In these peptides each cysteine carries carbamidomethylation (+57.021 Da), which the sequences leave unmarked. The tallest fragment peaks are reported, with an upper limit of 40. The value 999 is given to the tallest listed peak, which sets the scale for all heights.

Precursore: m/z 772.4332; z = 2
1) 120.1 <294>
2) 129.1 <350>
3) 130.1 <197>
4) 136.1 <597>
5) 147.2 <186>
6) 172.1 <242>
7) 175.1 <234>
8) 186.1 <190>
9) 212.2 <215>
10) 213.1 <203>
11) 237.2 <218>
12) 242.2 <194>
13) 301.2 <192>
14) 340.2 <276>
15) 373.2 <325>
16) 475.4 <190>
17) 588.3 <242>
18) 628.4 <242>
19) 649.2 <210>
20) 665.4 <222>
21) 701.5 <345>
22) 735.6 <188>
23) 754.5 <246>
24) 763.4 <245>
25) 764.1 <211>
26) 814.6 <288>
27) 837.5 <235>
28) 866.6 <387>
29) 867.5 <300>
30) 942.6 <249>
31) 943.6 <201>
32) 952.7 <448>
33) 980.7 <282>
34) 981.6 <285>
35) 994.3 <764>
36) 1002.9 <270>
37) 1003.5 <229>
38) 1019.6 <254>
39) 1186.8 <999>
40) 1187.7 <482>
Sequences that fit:
1. QTQPFQILIQATR [almost certain]
Bonds covered: 7 of 12
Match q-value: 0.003
Source protein: MAM and LDL-receptor class A domain-containing protein 1-like (A0A913XHN7)
Protein positions: 4310-4322
Fragment annotation: 120.1 [immonium F]; 175.1 [y(1)+]; 212.2 [b(2)-H2O+]; 340.2 [b(3)-H2O+]; 475.4 [y(4)+]; 588.3 [y(5)+]; 701.5 [y(6)+]; 763.4 [p-H2O++]; 814.6 [y(7)+]; 942.6 [y(8)+]; 1186.8 [y(10)+]; 1187.7 [y(10)+ M+1]

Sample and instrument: Origin (species): Exaiptasia diaphana. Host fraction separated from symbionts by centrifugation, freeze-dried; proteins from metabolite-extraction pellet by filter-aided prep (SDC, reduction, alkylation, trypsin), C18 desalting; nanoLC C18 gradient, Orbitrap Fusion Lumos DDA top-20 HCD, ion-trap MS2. Experimental condition: material: host tissue fraction (symbionts removed). Protease used: trypsin. Instrument: Orbitrap Fusion Lumos, HCD. Fragment masses are of low resolution, good to about 0.5 m/z.